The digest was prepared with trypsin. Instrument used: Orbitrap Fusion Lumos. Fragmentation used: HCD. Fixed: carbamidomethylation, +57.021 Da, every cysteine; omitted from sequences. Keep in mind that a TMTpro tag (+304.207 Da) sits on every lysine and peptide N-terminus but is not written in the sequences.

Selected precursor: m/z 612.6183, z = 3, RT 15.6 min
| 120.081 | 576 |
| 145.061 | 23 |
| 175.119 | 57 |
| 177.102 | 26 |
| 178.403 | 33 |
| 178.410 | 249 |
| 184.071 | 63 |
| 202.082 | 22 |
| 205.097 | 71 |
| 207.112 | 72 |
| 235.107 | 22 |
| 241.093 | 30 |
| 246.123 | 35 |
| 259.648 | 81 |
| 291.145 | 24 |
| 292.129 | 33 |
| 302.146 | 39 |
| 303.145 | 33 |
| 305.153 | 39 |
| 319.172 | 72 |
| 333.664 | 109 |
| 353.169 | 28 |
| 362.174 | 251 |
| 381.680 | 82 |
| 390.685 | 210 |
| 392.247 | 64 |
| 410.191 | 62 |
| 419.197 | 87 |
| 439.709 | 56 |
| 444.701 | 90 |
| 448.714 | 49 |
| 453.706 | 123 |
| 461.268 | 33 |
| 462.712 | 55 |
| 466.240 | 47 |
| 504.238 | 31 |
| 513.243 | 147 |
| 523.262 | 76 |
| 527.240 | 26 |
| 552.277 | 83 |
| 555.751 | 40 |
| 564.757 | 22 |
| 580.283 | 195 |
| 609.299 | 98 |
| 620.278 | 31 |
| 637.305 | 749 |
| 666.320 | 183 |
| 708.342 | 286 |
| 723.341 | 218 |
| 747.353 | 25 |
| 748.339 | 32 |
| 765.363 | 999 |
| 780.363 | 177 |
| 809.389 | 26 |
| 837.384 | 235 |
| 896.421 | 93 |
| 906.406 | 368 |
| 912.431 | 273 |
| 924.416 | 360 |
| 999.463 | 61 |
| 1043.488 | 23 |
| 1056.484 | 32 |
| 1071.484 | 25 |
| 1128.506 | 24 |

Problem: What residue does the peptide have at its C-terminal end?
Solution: Arginine (R).

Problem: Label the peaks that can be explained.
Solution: 175.12 y1, 319.17 y3, 466.24 y4, 523.26 y5, 580.28 y6, 637.31 y7, 708.34 y8, 765.36 y9, 912.43 y10, 999.46 y11, 1056.48 y12, 392.25 b1, 552.28 b2, 609.30 b3, 666.32 b4, 723.34 b5, 780.36 b6, 837.38 b7, 924.42 b8, 1071.48 b9, 1128.51 b10, 302.15 y3-NH3, 620.28 y7-NH3, 747.35 y9-H2O, 748.34 y9-NH3, 906.41 b8-H2O, 809.39 a7, 896.42 a8, 1043.49 a9, 145.06 internal GS, 177.10 internal FG-CO, 184.07 internal GGS-H2O, 202.08 internal GGS, 205.10 internal FG, 207.11 internal SF-CO, 235.11 internal SF, 292.13 internal GSF, 120.08 imm. F

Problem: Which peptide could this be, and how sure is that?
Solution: SCGGGGGSFGAGGGFGSR (confidence 99%)

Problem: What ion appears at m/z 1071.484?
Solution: What appears at m/z 1071.484 is b9, namely the first 9 residues (SCGGGGGSF), charge 1+.

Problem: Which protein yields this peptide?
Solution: Keratin, type II cytoskeletal 1 (KRT1, P04264), residues 48 to 65.